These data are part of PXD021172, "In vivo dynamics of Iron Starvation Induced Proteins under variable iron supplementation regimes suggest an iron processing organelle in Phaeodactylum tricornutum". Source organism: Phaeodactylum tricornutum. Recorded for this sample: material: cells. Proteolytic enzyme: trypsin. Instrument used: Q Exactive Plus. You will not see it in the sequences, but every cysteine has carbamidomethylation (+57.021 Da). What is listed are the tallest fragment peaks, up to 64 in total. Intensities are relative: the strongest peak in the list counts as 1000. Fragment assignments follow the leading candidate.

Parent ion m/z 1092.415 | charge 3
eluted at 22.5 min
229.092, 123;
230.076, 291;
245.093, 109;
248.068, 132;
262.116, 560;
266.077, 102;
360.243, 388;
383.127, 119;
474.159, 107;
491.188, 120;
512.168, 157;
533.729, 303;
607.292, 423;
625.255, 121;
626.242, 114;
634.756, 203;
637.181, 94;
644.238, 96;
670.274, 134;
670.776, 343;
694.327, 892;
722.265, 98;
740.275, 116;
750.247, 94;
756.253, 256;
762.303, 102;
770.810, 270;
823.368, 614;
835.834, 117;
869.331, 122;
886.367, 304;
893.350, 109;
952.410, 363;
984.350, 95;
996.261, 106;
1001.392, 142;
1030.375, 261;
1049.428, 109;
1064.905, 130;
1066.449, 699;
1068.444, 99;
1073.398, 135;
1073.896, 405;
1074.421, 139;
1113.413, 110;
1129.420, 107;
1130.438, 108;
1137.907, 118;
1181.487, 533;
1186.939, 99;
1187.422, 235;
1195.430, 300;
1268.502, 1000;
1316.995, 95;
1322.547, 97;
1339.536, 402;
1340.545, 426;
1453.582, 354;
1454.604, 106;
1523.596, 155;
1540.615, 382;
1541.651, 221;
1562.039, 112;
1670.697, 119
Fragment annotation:
  229.092 internal NN
  230.076 internal ND
  245.093 b2-NH3
  248.068 internal SC
  262.116 b2
  383.127 internal NDH(+15.99)
  474.159 b4-NH3
  491.188 b4
  512.168 internal NDH(+15.99)E
  533.729 y9²⁺
  607.292 y5
  626.242 y11-NH3²⁺
  634.756 y11²⁺
  644.238 b5
  670.274 y12²⁺
  694.327 y6
  756.253 b6-NH3
  762.303 y14-NH3²⁺
  770.810 y14²⁺
  823.368 y7
  869.331 b7-NH3
  886.367 b7
  952.410 y8
  984.350 b8-NH3
  1001.392 b8
  1049.428 y9-NH3
  1066.449 y9
  1073.398 y19²⁺
  1113.413 b9-NH3
  1130.438 b9
  1137.907 y20²⁺
  1181.487 y10
  1195.430 y21²⁺
  1268.502 y11
  1339.536 y12
  1340.545 y12 13C
  1453.582 y13
  1523.596 y14-NH3
  1540.615 y14
Proposed sequence: FNNDH(+15.99)EIDESCNDESNASDNEESSCGKR (high, 90%)
Monoisotopic mass: 3274.2283 Da | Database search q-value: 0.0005 | Species: Phaeodactylum tricornutum | Neutral mass: 3274.223 Da | Order taken from the database: F1-N2, N3-D4, E6-I7, S10-E14, S24-R28